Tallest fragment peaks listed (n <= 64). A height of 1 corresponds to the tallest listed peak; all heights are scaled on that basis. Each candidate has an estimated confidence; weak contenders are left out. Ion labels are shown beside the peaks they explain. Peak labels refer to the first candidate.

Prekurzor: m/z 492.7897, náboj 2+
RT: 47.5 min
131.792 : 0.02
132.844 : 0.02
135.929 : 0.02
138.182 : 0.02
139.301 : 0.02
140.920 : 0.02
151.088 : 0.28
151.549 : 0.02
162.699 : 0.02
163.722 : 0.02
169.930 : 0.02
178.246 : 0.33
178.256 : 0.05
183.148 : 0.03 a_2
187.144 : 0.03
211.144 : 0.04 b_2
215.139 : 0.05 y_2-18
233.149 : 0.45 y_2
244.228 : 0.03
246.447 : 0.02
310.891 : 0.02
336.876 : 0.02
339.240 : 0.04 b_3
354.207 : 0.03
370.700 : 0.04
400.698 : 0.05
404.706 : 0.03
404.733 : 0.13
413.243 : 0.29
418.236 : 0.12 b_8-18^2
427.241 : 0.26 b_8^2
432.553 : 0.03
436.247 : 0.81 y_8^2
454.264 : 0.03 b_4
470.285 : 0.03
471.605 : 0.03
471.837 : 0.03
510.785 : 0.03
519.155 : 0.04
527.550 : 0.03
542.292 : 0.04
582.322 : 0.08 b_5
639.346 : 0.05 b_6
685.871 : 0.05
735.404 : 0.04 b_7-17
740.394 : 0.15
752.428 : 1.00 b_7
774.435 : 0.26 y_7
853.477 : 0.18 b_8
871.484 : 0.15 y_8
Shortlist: {"LPKDQGITL": "almost certain"}
PTMs: none | Calculated monoisotopic mass: 983.5651 Da | Backbone bonds with an ion: 8 of 8 | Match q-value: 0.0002 | Protein match: Cyclin-D1-binding protein 1 (CCNDBP1, O95273) | Precursor neutral mass: 983.565 Da

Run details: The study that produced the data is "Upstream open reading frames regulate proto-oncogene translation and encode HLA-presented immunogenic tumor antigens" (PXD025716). The sample derives from Homo sapiens. HLA class I immunoaffinity purification with pan-HLA antibody W6/32 from CD34-enriched progenitor cells; peptides separated on 25 cm PepMap nano-LC column, 90 min gradient, Orbitrap Fusion Lumos, data-dependent top-speed CID, m/z 400–650. Sample details: material: CD34-enriched hematopoietic progenitor cells from mobilized blood; clinical group: benign (no hematological malignancy); extract: HLA class I peptides (W6/32 immunoaffinity); method: nano-LC-MS/MS, Orbitrap Fusion Lumos, CID, positive. The workflow contained no protease digestion step. Fragmented by CID.